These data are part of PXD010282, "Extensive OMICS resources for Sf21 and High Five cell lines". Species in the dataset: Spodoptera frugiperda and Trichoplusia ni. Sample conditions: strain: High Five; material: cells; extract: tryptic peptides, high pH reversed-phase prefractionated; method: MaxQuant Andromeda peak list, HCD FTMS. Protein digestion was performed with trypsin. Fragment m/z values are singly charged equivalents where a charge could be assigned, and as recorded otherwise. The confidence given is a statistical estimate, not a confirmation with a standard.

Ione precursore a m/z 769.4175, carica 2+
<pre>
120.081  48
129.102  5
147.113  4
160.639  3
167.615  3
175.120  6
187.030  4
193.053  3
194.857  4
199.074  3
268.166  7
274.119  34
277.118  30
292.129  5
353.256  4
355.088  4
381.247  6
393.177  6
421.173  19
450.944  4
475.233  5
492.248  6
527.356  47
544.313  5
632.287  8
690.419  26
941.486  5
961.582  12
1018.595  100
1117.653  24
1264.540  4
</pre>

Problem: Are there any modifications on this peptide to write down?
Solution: No, none.

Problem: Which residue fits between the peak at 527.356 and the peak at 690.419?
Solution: The difference is 163.063, which corresponds to tyrosine (Y), residue mass 163.063.

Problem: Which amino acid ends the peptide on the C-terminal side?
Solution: Lysine, symbol K.

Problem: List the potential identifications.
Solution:
- GSFEVGGTIYPVAIK	0.99

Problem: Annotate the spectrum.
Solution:
1018.595,y10
120.081,immonium F
527.356,y5
274.119,b3-H2O
277.118,FE internal
690.419,y6
1117.653,y11
421.173,b4
961.582,y9
268.166,PVA internal
381.247,PVAI internal
393.177,a4
292.129,b3
129.102,y1-H2O
147.113,y1